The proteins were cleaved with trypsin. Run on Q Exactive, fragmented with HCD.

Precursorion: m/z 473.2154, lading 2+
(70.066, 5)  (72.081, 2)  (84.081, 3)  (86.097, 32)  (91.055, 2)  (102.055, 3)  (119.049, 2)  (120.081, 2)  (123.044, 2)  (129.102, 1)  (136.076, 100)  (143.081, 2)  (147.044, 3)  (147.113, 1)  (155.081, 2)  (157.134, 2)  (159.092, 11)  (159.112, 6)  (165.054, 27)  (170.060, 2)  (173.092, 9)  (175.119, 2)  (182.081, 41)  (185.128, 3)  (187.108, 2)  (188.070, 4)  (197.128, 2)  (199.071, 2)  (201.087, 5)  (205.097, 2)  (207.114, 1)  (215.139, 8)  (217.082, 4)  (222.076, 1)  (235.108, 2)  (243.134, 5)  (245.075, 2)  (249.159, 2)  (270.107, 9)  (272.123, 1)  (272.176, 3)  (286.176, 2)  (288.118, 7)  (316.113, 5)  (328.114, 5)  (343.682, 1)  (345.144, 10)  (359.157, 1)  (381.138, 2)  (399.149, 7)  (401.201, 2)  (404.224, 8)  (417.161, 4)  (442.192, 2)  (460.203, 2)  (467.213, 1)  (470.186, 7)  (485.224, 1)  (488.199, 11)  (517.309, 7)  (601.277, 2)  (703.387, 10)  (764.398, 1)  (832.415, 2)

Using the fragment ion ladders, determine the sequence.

In neutral form, the 2+ precursor at m/z 473.2154 has a mass of 944.416 Da.

b series from the N-terminal end, starting value H+ (1.007):
b2 201.087: +200.080 = a gap (could be A + E, in either order)
b3 316.113: +115.026 = D
b4 417.161: +101.048 = T
b5 488.199: +71.038 = A
b6 601.277: +113.078 = L/I
What is left from the last b ion to MH+ less water: 326.14 = a gap consistent with Y + Y

Sequence with mass gaps: [200.080]DTAL[326.14]. Each L may be isoleucine.

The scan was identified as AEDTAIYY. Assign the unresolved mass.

200.080: AE, 200.080 by calculation
326.14: YY, 326.127 by calculation
Whole peptide: calculated 944.413 Da, measured 944.416.

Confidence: firm
Fragment matches: 182.081 y1, 345.144 y2, 201.087 b2, 316.113 b3, 417.161 b4, 488.199 b5, 601.277 b6, 399.149 b4-H2O, 470.186 b5-H2O, 173.092 a2, 288.118 a3, 460.203 a5, 157.134 int AI-CO, 185.128 int AI, 199.071 int DT-H2O, 217.082 int DT, 245.075 int ED, 286.176 int TAI, 401.201 int DTAI, 86.097 immonium L/I, 102.055 immonium E, 136.076 immonium Y